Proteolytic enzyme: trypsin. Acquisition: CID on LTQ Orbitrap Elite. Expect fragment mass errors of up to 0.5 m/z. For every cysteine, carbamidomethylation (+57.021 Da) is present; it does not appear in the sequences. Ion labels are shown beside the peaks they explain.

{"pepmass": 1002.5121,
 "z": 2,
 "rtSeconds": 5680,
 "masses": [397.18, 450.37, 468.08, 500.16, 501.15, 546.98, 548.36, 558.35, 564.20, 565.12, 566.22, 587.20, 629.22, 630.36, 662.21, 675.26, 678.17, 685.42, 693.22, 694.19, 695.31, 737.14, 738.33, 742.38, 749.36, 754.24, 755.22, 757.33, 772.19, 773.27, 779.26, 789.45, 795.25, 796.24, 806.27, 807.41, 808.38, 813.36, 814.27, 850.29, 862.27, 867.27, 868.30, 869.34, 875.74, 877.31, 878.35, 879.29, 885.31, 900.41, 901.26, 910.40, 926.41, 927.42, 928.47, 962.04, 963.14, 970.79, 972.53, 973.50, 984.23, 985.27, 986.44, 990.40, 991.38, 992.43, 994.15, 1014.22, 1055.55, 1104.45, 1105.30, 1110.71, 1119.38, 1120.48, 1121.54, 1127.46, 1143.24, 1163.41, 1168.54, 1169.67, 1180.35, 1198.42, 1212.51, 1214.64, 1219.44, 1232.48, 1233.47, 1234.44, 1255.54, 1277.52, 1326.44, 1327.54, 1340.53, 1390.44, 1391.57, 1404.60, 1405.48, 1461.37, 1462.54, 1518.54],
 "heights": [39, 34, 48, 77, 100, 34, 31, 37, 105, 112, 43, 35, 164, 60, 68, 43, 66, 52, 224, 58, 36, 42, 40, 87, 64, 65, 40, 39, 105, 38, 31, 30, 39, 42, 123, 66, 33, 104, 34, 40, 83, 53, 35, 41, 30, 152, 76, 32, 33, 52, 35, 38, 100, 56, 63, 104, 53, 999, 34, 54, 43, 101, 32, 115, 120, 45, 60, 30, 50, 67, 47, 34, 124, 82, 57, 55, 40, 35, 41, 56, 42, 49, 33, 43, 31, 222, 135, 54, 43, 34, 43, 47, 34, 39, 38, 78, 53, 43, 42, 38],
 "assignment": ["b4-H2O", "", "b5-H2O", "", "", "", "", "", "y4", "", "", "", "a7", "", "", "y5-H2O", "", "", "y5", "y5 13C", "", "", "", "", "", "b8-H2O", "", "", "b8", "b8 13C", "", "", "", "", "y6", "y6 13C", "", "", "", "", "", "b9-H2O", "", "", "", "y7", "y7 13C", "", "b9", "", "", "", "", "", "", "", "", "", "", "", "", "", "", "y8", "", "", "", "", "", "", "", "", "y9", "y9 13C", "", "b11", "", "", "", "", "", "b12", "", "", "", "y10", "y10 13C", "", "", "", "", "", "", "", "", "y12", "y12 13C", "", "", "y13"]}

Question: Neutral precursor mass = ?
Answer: 2003.010 Da [(m/z − 1.00728) × 2].

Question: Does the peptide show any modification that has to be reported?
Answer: Affirmative: oxidation on M16.

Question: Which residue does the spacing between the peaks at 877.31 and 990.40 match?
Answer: The separation is 113.09, consistent with leucine or isoleucine (L/I) at residue mass 113.08.

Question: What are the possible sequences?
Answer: ALTEANGDIELAIENM(+15.99)RK
Confidence: very strong, 99%

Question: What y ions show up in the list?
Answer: y4, y5, y6, y7, y8, y9, y10, y12 and y13.

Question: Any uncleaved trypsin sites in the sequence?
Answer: 1, after R17.

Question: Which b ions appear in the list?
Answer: b8, b9, b11 and b12.

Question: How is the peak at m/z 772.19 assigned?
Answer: The annotation at m/z 772.19 is b8, which stands for the first 8 residues (ALTEANGD), charge 1+.